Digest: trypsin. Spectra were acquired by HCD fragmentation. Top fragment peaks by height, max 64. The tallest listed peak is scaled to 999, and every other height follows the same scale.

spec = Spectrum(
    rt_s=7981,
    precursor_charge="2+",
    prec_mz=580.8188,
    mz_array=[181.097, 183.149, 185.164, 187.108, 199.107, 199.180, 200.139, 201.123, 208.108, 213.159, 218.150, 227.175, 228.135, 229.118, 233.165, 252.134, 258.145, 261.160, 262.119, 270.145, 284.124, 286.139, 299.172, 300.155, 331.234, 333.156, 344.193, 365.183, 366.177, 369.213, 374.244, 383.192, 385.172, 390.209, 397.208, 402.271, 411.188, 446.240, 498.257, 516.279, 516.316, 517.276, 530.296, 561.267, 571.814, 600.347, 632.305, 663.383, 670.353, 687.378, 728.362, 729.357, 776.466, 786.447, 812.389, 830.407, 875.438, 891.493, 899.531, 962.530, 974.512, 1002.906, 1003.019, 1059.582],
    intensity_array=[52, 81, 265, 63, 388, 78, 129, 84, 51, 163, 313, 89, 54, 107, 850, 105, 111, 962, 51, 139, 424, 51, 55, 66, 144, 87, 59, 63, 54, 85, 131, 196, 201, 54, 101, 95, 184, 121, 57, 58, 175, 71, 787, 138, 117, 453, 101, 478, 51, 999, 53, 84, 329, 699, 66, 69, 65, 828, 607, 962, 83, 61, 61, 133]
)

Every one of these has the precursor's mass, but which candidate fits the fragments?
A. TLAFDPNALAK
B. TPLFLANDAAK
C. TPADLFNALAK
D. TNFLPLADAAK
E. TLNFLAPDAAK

It's C: TPADLFNALAK. Matched fragment ions of the b and y series: 7 for A, 5 for B, 15 for C, 3 for D and 3 for E.

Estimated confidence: very high, 99%
Interpreted peaks: 218.150 is y2 | 331.234 is y3 | 402.271 is y4 | 516.316 is y5 | 663.383 is y6 | 776.466 is y7 | 891.493 is y8 | 962.530 is y9 | 1059.582 is y10 | 530.296 is y10++ | 199.107 is b2 | 270.145 is b3 | 385.172 is b4 | 498.257 is b5 | 830.407 is b8 | 200.139 is y2-H2O | 201.123 is y2-NH3 | 181.097 is b2-H2O | 252.134 is b3-H2O | 812.389 is b8-H2O | 571.814 is prec-H2O++ | 284.124 is int. PAD | 299.172 is int. NAL | 300.155 is int. ADL | 333.156 is int. FNA | 397.208 is int. PADL | 446.240 is int. LFNA
Another precursor seems to contribute: FLLVSPINTR, charge 2, m/z 580.34; its peaks: 261.160 is b2 | 374.244 is b3 | 390.209 is y3 | 600.347 is y5 | 687.378 is y6 | 786.447 is y7 | 899.531 is y8